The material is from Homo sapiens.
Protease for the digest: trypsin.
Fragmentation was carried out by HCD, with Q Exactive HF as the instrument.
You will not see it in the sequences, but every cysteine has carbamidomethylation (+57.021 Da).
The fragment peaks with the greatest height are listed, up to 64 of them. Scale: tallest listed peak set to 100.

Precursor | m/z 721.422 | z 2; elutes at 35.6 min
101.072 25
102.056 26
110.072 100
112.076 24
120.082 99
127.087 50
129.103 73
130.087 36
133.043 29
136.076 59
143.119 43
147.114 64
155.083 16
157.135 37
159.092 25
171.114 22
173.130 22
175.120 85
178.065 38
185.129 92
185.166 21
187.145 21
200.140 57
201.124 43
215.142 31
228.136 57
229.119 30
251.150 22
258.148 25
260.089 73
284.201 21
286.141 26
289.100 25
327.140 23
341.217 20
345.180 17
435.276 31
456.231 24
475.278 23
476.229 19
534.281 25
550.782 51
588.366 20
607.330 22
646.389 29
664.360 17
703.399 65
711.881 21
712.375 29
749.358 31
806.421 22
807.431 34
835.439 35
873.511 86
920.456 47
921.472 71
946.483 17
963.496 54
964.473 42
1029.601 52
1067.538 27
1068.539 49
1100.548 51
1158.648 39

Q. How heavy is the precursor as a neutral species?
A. Neutral mass = 2 × (m/z − 1.00728) = 1440.829 Da.

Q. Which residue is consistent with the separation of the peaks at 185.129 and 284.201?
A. gap=99.072; residue=valine (V); residue mass=99.068

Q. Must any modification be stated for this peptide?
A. Yes. On the peptide: formylation on K5.

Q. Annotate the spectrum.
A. y1 at 147.114 | y5 at 588.366 | y6 at 703.399 | y8 at 873.511 | y9 at 1029.601 | y10 at 1158.648 | b2 at 185.129 | b3 at 284.201 | y1-H2O at 129.103 | y1-NH3 at 130.087 | b9-H2O(2+) at 475.278 | a2 at 157.135 | int. GID at 286.141 | Imm-Q at 101.072 | Imm-E at 102.056

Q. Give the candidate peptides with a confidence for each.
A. LAVEK[Formyl]GIDLTQVK (0.90)